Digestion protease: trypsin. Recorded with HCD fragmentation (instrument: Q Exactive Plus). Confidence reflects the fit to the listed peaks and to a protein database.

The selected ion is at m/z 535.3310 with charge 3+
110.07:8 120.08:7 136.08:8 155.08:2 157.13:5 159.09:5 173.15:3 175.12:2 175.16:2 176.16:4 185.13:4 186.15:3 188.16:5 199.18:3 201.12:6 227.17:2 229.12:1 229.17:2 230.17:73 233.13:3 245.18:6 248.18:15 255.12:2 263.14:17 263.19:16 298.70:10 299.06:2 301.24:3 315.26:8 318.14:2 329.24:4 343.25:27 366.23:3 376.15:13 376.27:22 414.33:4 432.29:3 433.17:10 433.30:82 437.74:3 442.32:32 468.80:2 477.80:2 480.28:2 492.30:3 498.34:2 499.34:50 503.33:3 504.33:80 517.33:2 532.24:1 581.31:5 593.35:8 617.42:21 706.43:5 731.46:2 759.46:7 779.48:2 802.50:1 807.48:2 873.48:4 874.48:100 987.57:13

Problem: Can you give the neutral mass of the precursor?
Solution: With 1.00728 as the proton mass, (m/z − 1.00728) × 3 = 1602.971 Da.

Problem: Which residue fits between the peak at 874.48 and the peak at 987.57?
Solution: The step is 113.09; leucine or isoleucine (L/I) has residue mass 113.08 and matches it.

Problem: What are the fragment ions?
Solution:
376.27  y1
433.30  y2
504.33  y3
617.42  y4
343.25  b1
442.32  b2
499.34  b3
759.46  b5
874.48  b6
987.57  b7
315.26  a1
414.33  a2
731.46  a5
155.08  int(GP)
157.13  int(LA-CO)
185.13  int(LA)
199.18  int(IL-CO)
201.12  int(DI-CO)
227.17  int(IL)
229.12  int(DI)
318.14  int(GPY)
376.15  int(PYD)
433.17  int(GPYD)
136.08  immonium Y
230.17  tag ion

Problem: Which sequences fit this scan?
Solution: (+229.16)-LVGPYDILAGK(+229.16) (0.99)

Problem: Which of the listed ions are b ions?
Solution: b1, b2, b3, b5, b6 and b7.

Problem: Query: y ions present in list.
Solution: y1, y2, y3 and y4.